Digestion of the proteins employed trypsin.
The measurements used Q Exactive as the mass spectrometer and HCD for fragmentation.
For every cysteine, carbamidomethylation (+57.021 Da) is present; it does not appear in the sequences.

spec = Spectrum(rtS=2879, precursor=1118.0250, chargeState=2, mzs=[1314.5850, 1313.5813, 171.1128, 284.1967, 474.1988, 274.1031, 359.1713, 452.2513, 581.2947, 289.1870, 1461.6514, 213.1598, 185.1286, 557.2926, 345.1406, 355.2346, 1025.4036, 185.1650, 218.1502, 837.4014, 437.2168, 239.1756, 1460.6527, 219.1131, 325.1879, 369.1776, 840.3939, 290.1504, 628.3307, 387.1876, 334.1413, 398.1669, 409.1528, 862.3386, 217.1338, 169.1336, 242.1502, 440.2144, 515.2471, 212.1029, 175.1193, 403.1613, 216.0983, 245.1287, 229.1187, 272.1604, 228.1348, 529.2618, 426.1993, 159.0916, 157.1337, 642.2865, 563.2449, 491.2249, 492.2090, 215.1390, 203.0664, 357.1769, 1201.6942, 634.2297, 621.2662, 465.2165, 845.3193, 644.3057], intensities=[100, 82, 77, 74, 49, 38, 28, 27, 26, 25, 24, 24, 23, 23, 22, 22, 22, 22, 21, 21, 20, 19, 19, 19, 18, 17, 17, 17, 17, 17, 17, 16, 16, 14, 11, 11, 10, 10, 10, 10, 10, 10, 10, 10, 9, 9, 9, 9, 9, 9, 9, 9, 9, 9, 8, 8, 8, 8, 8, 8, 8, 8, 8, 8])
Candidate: AVLASDAFFPFNDCVEYAAK
ID confidence: very high
Calculated monoisotopic mass: 2234.0354 Da; Explained intensity: 59%; Neutral mass: 2234.035 Da
Peak assignments: 171.1128 b2+ | 218.1502 y2+ | 272.1604 y3-NH3+ | 274.1031 int. ASD | 284.1967 b3+ | 289.1870 y3+ | 334.1413 int. DAF | 345.1406 int. ASDA | 355.2346 b4+ | 359.1713 int. PFN | 387.1876 int. LASD | 452.2513 y4+ | 474.1988 int. PFND | 557.2926 b6+ | 581.2947 y5+ | 628.3307 b7+ | 634.2297 int. PFNDC | 840.3939 y7+ | 1313.5813 y11+ | 1314.5850 y11+ M+1 | 1460.6527 y12+ | 1461.6514 y12+ M+1